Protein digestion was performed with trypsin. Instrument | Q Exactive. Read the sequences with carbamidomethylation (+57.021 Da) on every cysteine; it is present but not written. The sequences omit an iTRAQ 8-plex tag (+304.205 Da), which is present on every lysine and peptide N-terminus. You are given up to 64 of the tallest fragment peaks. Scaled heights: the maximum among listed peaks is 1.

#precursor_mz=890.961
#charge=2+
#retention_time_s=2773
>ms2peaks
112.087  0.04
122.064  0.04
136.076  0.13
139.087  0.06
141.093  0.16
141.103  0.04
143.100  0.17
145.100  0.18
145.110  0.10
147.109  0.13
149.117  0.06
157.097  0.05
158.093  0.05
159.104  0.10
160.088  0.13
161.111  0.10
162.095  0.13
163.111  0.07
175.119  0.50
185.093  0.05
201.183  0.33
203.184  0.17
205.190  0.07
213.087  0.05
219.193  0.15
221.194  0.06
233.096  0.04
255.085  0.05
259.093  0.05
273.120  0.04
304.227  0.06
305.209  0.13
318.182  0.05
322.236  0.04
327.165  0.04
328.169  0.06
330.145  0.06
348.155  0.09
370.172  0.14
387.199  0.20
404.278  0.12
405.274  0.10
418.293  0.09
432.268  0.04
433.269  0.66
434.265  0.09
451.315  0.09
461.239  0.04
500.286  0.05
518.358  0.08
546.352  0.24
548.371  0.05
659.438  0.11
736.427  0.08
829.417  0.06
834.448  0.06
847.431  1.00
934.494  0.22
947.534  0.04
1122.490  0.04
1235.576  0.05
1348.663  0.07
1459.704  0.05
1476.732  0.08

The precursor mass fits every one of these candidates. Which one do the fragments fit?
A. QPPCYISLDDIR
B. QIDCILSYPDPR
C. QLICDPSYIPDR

QLICDPSYIPDR (C).

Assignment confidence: confident
Fragment assignments: y(7) (847.431), b(1) (433.269), y(1) (175.119), b(2) (546.352), b(5) (934.494), y(3) (387.199), y(3)-NH3 (370.172), Imm-Y (136.076), b(3) (659.438), a(1) (405.274), int PSY (348.155), a(2) (518.358), y(11) (1348.663), int PSY-H2O (330.145), y(7)-H2O (829.417), int PS-CO (157.097), y(10) (1235.576), y(1)-NH3 (158.093), int PS (185.093), y(4) (500.286), int DP (213.087), y(9) (1122.490), int PSYI (461.239), y(2)-NH3 (273.120), Imm-R-NH3 (112.087)